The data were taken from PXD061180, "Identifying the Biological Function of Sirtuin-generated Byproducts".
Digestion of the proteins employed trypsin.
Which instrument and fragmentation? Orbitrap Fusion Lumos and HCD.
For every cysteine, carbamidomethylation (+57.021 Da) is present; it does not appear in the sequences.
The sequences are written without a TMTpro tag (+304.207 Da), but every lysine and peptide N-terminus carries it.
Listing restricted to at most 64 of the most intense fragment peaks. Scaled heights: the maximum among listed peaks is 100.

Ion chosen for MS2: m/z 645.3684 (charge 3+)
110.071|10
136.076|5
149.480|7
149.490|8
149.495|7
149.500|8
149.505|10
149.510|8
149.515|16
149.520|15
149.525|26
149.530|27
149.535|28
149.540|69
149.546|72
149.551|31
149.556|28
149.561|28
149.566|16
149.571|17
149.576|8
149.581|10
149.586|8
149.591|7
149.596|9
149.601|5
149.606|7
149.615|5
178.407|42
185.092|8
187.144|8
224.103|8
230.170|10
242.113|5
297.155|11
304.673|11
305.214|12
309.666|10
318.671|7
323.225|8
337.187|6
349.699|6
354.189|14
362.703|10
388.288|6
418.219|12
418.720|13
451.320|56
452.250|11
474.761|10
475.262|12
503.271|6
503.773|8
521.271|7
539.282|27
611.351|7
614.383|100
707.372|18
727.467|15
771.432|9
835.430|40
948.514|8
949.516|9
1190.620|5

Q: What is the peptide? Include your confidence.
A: M(ox)SPAQLGTTIYK (prob. 99%)

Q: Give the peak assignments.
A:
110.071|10 ?
136.076|5 Imm-Y
149.480|7 ?
149.490|8 ?
149.495|7 ?
149.500|8 ?
149.505|10 ?
149.510|8 ?
149.515|16 ?
149.520|15 ?
149.525|26 ?
149.530|27 ?
149.535|28 ?
149.540|69 ?
149.546|72 ?
149.551|31 ?
149.556|28 ?
149.561|28 ?
149.566|16 ?
149.571|17 ?
149.576|8 ?
149.581|10 ?
149.586|8 ?
149.591|7 ?
149.596|9 ?
149.601|5 ?
149.606|7 ?
149.615|5 ?
178.407|42 ?
185.092|8 ?
187.144|8 ?
224.103|8 ?
230.170|10 ?
242.113|5 ?
297.155|11 int(PAQ)
304.673|11 ?
305.214|12 whole tag
309.666|10 ?
318.671|7 ?
323.225|8 ?
337.187|6 ?
349.699|6 ?
354.189|14 ?
362.703|10 ?
388.288|6 ?
418.219|12 ?
418.720|13 ?
451.320|56 y1
452.250|11 b1
474.761|10 ?
475.262|12 ?
503.271|6 ?
503.773|8 ?
521.271|7 b2-H2O
539.282|27 b2
611.351|7 ?
614.383|100 y2
707.372|18 b4
727.467|15 y3
771.432|9 b5-CH4SO
835.430|40 b5
948.514|8 b6
949.516|9 b6 13C
1190.620|5 ?

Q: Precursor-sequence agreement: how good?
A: The calculated m/z comes out at 645.3686, for an error of -0.3 ppm.